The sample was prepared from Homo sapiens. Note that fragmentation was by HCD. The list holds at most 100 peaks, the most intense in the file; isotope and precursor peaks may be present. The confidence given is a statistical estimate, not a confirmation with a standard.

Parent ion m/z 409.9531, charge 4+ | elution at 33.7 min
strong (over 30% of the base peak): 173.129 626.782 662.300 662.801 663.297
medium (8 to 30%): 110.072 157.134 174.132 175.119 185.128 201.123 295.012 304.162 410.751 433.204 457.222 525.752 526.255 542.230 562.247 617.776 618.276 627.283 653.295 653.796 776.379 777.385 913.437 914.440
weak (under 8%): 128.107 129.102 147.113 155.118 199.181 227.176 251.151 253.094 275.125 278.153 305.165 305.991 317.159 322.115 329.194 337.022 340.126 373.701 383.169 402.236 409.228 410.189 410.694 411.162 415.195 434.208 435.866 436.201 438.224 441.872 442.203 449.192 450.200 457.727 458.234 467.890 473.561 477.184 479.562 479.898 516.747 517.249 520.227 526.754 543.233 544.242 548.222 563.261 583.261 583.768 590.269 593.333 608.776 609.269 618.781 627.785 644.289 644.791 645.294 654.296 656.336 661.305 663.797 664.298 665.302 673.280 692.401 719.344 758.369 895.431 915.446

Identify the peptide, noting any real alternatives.
1) SLLASDHHLTEEER (0.99)

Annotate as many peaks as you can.
imm(H) = 110.072 | int. LA-28 = 157.134 | a(2) = 173.129 | a(2) M+1 = 174.132 | y(1) = 175.119 | int. LA = 185.128 | int. LL-28 = 199.181 | b(2) = 201.123 | int. LL = 227.176 | int. HL = 251.151 | int. DH = 253.094 | int. HH = 275.125 | y(2) = 304.162 | y(2) M+1 = 305.165 | int. SDH-18 = 322.115 | int. SDH = 340.126 | int. ASDH = 411.162 | y(3)-18 = 415.195 | y(3) = 433.204 | y(3) M+1 = 434.208 | y(11)^3 = 441.872 | y(11)^3 M+1 = 442.203 | y(7)^2 = 457.222 | y(7)^2 M+1 = 457.727 | int. SDHH = 477.184 | y(12)^3 = 479.562 | y(12)^3 M+1 = 479.898 | y(8)-18^2 = 516.747 | y(8)-18^2 M+1 = 517.249 | y(8)^2 = 525.752 | y(8)^2 M+1 = 526.255 | y(8)^2 M+2 = 526.754 | y(4)-18 = 544.242 | y(4) = 562.247 | y(9)^2 = 583.261 | y(9)^2 M+1 = 583.768 | y(10)-18^2 = 617.776 | y(10)-18^2 M+1 = 618.276 | y(10)-18^2 M+2 = 618.781 | y(10)^2 = 626.782 | y(10)^2 M+1 = 627.283 | y(10)^2 M+2 = 627.785 | y(11)-18^2 = 653.295 | y(11)-18^2 M+1 = 653.796 | y(11)-18^2 M+2 = 654.296 | y(11)^2 = 662.300 | y(11)^2 M+1 = 662.801 | y(11)^2 M+2 = 663.297 | y(11)^2 M+3 = 663.797 | y(6)-18 = 758.369 | y(6) = 776.379 | y(6) M+1 = 777.385 | y(7)-18 = 895.431 | y(7) = 913.437 | y(7) M+1 = 914.440 | y(7) M+2 = 915.446

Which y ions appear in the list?
y1, y2, y3, y4, y6, y7, y8, y9, y10, y11 and y12.

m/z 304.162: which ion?
m/z 304.162 is y(2): the last 2 residues (ER), charge 1+.

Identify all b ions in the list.
b2.

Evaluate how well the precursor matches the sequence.
The theoretical m/z is 409.9536, which gives an error of -1.2 ppm.